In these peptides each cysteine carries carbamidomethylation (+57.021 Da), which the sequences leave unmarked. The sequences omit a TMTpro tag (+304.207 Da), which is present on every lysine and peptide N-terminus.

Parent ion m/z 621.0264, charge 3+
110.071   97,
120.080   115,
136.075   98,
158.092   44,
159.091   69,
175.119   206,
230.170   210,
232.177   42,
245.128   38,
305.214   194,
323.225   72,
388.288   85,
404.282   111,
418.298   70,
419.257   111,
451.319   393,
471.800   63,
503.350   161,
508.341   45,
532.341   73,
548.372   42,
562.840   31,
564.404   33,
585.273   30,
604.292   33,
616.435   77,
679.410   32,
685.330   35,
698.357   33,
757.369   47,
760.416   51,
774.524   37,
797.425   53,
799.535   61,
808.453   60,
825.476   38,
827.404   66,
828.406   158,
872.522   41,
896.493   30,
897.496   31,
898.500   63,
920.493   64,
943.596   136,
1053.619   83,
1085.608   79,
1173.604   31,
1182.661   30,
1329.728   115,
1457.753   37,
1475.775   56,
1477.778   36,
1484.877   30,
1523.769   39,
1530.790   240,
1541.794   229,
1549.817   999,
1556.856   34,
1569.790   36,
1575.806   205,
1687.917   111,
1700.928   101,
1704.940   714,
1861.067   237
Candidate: NIFEKPFMAR
Assignment confidence: fairly confident, 90%
Next best: none
Chemical formula: C74[13C]14H139N17[15N]4O20S
Calculated monoisotopic mass: 1860.0577 Da
Precursor error: -0.2 ppm
Explained intensity: 19%
Bonds covered: 6 of 9
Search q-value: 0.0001
Source protein: Lactadherin (Mfge8, P21956)
Position in protein: 432-441
Organism: Mus musculus
Observed mass: 1860.057 Da
Marked peaks: {"imm(F)": 120.080, "y1-NH3": 158.092, "y1": 175.119, "whole tag": 305.214, "b1": 419.257, "b2": 532.341, "y5-NH3": 604.292, "b3": 679.410, "b4": 808.453, "y6": 1053.619, "y7": 1182.661, "y8": 1329.728, "b7": 1484.877, "prec": 1861.067}

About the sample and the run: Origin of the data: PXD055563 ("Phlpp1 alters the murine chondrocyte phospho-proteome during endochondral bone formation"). This one is from Mus musculus. Sample conditions: material: chondrocytes; extract: total protein (unenriched); fraction: 10. Protease: trypsin. Instrument for these spectra: Orbitrap Fusion Lumos.